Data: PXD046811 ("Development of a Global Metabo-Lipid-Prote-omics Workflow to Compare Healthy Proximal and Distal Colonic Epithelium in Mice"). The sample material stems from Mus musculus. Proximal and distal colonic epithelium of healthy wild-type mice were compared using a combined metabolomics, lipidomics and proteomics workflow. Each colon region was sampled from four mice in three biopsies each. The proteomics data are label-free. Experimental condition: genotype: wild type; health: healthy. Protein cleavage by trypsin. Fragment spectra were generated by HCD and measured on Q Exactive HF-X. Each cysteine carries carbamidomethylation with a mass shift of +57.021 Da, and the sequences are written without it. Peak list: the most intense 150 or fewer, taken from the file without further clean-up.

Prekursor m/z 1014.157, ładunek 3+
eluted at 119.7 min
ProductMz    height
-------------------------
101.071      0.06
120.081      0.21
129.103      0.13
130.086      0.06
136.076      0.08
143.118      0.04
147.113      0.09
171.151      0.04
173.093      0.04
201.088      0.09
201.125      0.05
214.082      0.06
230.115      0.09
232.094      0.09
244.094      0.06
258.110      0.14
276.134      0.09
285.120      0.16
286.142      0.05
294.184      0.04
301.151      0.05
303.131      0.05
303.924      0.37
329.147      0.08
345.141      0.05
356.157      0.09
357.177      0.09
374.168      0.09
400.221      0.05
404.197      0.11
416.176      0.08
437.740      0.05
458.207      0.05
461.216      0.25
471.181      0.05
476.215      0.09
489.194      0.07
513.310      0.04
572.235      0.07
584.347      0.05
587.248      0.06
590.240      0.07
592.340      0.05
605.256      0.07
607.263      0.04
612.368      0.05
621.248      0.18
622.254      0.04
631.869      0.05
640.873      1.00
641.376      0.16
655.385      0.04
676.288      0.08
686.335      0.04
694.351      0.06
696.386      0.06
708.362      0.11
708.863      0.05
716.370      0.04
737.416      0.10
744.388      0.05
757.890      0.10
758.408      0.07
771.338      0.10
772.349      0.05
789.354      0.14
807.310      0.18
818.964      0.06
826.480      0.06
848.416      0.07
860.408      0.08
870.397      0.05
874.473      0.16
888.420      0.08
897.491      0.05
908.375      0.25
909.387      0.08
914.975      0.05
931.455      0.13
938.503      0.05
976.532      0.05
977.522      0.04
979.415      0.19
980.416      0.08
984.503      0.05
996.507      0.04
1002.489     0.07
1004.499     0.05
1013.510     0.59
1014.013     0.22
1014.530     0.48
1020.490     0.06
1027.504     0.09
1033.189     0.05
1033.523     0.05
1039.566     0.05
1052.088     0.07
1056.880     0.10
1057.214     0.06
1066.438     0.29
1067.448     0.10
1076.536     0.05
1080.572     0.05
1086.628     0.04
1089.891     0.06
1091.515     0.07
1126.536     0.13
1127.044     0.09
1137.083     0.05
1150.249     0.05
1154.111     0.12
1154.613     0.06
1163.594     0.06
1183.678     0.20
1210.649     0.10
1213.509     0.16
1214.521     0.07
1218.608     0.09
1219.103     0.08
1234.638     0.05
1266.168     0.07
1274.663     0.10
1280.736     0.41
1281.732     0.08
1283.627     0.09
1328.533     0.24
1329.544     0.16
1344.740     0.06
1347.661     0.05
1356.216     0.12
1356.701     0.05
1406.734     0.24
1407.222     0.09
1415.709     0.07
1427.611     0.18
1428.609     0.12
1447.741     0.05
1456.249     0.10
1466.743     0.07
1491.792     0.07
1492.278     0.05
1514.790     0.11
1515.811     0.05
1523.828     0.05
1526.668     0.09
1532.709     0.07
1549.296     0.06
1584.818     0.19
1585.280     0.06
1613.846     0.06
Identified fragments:
101.07 → Imm-Q
120.08 → Imm-F
129.10 → y1-H2O
130.09 → y1-NH3
147.11 → y1
173.09 → a2
201.09 → b2
244.09 → internal-AGD
301.15 → internal-GDK
329.15 → internal-QEA
404.20 → y3
458.21 → b4-H2O
461.22 → y4
476.22 → b4
587.25 → b5-H2O
605.26 → b5
607.26 → y10^2
621.25 → y5
622.25 → y5 iso1
676.29 → b6
708.36 → b14^2
708.86 → b14^2 iso1
757.89 → b15^2
860.41 → b8
908.38 → y7
931.46 → b9
979.42 → y8
980.42 → y8 iso1
1002.49 → b10
1066.44 → y9
1067.45 → y9 iso1
1126.54 → y21^2
1127.04 → y21^2 iso1
1213.51 → y10
1214.52 → y10 iso1
1218.61 → y23^2
1219.10 → y23^2 iso1
1328.53 → y11
1329.54 → y11 iso1
1415.71 → b14
1427.61 → y12
1428.61 → y12 iso1
1514.79 → b15
1526.67 → y13
1613.85 → b16
Proposed peptide: EAFQEALAAAGDKLVVVDFSATWCGPCK
Confidence: 98%
Next best: none
Elemental formula: C135H206N34O42S2; Matched intensity: 32%; Bond coverage: 20 of 27; From protein: Thioredoxin (Txn, P10639); Position in protein: 9-36; Protein's organism: Mus musculus; Precursor neutral mass: 3039.449 Da
Probably co-isolated: SGSAADTQAVADAVTYQLGFHSIELNEPPLVHTAASLFK (4+), giving b3 232.09, y2 294.18, b4 303.13, b5 374.17, b6 489.19, b7 590.24, y7 737.42, y8 874.47, y10 1086.63, y11 1183.68, y12 1280.74, y14 1523.83